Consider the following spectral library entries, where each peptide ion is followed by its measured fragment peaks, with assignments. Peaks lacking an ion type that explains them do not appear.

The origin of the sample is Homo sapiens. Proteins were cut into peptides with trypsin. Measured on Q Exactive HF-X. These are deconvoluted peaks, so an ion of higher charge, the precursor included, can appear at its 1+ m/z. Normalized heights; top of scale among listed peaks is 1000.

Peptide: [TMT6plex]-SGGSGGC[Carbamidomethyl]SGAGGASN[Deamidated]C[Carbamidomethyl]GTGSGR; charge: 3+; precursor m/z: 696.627
133.043   303 [Imm-C(cam)]
175.119   105 [y_1]
186.088   104 [int GAG]
230.171   73 [whole tag]
232.141   83 [y_2]
376.195   215 [y_4]
431.246   110 [b_3]
477.243   104 [y_5]
500.269   120 [b_4-H2O]
534.264   319 [y_6]
557.290   384 [b_5-H2O]
575.300   508 [b_5]
614.311   150 [b_6-H2O]
632.321   1000 [b_6]
694.295   642 [y_7]
764.357   182 [a_7]
792.352   304 [b_7]
809.322   270 [y_8]
851.388   74 [a_8]
879.387   141 [b_8]
896.355   543 [y_9]
918.395   240 [b_9-H2O]
936.406   340 [b_9]
967.392   153 [y_10]
979.449   82 [a_10]
1007.446   146 [b_10]
1024.414   238 [y_11]
1081.435   584 [y_12]
1152.473   87 [y_13]
1209.493   113 [y_14]
Certainty: firm, 99%

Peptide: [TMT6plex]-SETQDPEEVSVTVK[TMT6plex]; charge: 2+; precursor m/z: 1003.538
227.102   31 [int PE]
230.170   321 [whole tag]
289.207   30 [a_1]
317.202   96 [b_1]
356.145   71 [int PEE]
376.276   337 [y_1]
418.251   74 [a_2]
446.245   147 [b_2]
455.213   30 [int PEEV]
475.344   135 [y_2]
519.297   43 [a_3]
547.292   105 [b_3]
576.392   260 [y_3]
647.356   41 [a_4]
675.352   109 [b_4]
675.459   66 [y_4]
762.492   186 [y_5]
772.365   41 [b_5-H2O]
790.378   1000 [b_5]
861.560   30 [y_6]
862.563   32 [y_6 13C]
990.605   50 [y_7]
1016.474   57 [b_7]
1145.515   141 [b_8]
1198.688   30 [y_9-H2O]
1216.697   483 [y_9]
1244.585   89 [b_9]
1313.604   32 [b_10-H2O]
1430.684   26 [b_11]
1531.731   34 [b_12]
Certainty: firm, 99%